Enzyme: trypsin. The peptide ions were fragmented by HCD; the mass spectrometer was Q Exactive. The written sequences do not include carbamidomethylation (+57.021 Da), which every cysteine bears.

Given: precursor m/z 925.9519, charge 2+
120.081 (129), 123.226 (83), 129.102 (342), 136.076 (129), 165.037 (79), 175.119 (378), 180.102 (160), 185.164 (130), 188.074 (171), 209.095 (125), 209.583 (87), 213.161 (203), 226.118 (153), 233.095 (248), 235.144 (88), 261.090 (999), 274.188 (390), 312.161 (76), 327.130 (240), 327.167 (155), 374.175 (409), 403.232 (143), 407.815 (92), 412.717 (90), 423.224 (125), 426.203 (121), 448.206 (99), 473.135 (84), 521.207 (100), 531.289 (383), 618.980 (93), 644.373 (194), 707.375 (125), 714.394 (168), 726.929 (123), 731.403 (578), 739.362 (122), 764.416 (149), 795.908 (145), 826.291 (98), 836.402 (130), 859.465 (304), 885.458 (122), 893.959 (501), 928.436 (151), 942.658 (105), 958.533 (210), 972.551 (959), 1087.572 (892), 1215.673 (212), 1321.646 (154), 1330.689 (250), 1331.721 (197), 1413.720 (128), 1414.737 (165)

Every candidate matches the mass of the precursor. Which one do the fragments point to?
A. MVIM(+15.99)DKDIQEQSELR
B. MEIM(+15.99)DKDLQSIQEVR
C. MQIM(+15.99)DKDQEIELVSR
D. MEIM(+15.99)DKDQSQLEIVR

Chosen: B (MEIM(+15.99)DKDLQSIQEVR).

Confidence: very strong, 99%
Peak annotations: 175.119 is y1 | 233.095 is a2 | 261.090 is b2 | 274.188 is y2 | 374.175 is b3 | 403.232 is y3 | 521.207 is b4 | 531.289 is y4 | 644.373 is y5 | 707.375 is y12-CH4SO++ | 731.403 is y6 | 739.362 is y12++ | 795.908 is y13++ | 859.465 is y7 | 893.959 is prec-CH4SO++ | 972.551 is y8 | 1087.572 is y9 | 1215.673 is y10 | 1330.689 is y11